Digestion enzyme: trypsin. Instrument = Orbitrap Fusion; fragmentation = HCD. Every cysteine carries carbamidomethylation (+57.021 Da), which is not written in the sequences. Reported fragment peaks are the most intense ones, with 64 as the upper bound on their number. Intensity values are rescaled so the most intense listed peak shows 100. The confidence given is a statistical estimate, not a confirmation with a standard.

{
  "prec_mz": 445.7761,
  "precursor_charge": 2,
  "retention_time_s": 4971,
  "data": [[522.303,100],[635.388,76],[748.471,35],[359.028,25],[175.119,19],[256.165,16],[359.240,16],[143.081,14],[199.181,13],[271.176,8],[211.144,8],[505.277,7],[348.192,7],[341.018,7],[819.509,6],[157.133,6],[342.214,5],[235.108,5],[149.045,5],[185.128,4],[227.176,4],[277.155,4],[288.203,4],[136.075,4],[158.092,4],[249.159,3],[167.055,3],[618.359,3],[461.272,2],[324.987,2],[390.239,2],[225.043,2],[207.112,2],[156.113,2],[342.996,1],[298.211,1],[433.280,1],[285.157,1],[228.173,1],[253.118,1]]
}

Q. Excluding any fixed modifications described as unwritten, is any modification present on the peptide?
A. No, nothing to report.

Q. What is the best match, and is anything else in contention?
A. AALLYALR
P(correct): 0.99

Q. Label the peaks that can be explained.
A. {"y1": 175.119, "y2": 288.203, "y3": 359.240, "y4": 522.303, "y5": 635.388, "y6": 748.471, "y7": 819.509, "b2": 143.081, "b3": 256.165, "y1-NH3": 158.092, "y2-NH3": 271.176, "y3-NH3": 342.214, "y4-NH3": 505.277, "y5-NH3": 618.359, "a3": 228.173, "int AL-CO": 157.133, "int AL": 185.128, "int LL-CO": 199.181, "int YA-CO": 207.112, "int LL": 227.176, "int YA": 235.108, "int LY-CO": 249.159, "int LY": 277.155, "int ALL": 298.211, "int LYA": 348.192, "int LLY": 390.239, "imm Y": 136.075}

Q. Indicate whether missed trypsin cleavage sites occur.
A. No, none.